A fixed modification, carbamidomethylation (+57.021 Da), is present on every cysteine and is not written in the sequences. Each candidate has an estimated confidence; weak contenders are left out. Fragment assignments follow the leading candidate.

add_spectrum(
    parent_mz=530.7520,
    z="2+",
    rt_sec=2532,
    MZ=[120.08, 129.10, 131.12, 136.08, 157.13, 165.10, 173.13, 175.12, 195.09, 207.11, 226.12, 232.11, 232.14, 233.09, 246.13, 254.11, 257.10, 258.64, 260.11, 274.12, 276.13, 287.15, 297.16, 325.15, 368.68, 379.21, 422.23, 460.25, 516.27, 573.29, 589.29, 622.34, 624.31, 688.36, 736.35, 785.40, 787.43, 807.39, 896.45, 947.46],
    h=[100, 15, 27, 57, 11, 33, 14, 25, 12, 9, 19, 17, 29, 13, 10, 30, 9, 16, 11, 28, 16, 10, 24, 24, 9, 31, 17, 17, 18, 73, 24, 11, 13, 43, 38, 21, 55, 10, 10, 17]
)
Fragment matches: 175.12 y1, 232.14 y2, 379.21 y3, 516.27 y4, 573.29 y5, 287.15 y5²⁺, 736.35 y6, 368.68 y6²⁺, 807.39 y7, 254.11 b3, 325.15 b4, 226.12 a3, 297.16 a4, 195.09 internal GH, 120.08 imm F, 136.08 imm Y
Call: [Gln->pyro-Glu]-QAAAYGHFGR (0.99)
Mods: cyclisation to pyroglutamate on the N-terminus | Monoisotopic mass: 1059.4886 Da | Precursor error: +0.8 ppm | Matched intensity: 53% | Cleavages seen: 7 of 9 | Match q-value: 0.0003 | Residues the ladder does not order: Q1-A3
Likely also present: ICVVEVEGR (2+), giving 274.12 b2, 460.25 y4, 589.29 y5, 688.36 y6, 787.43 y7, 947.46 y8

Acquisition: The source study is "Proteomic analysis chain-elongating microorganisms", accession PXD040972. Sample conditions: organism: Clostridium kluyveri-dominated enrichment culture; material: cell pellet; medium: mineral medium. The sample was digested using trypsin. Instrument: Q Exactive (fragmentation by HCD).